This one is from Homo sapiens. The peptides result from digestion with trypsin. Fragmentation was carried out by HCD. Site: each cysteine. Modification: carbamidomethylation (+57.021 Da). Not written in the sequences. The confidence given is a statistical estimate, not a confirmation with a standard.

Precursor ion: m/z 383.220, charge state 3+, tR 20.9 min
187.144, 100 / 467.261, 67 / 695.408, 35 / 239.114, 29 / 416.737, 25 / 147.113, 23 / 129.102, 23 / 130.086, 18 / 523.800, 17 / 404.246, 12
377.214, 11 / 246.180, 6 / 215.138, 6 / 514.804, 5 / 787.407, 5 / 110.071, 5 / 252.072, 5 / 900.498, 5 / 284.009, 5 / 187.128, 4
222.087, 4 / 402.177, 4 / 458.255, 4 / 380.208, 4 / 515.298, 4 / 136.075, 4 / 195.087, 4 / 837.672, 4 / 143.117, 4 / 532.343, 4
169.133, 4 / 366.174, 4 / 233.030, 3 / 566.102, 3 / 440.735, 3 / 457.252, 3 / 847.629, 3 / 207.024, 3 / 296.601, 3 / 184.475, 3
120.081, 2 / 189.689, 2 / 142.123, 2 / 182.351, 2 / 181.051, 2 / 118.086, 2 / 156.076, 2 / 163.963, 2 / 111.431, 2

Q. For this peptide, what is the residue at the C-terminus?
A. Lysine, i.e. K.

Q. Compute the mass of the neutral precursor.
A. The value is 1146.638 Da, the product of (m/z − 1.00728) and 3.

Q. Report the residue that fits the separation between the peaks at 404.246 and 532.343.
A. Observed difference: 128.097. Matching residue: lysine (K). Residue mass: 128.095.

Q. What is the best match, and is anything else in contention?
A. TLTHYKSAVK
Probability: 99%
Also possible: none in contention

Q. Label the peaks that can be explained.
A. imm. H = 110.071 | y1-H2O = 129.102 | y1-NH3 = 130.086 | imm. Y = 136.075 | y1 = 147.113 | a2 = 187.144 | b2 = 215.138 | internal-TH = 239.114 | y2 = 246.180 | prec-H2O(3+) = 377.214 | internal-THY = 402.177 | y4 = 404.246 | y7(2+) = 416.737 | y8-H2O(2+) = 458.255 | y8(2+) = 467.261 | y9-H2O(2+) = 514.804 | y9(2+) = 523.800 | y5 = 532.343 | y6 = 695.408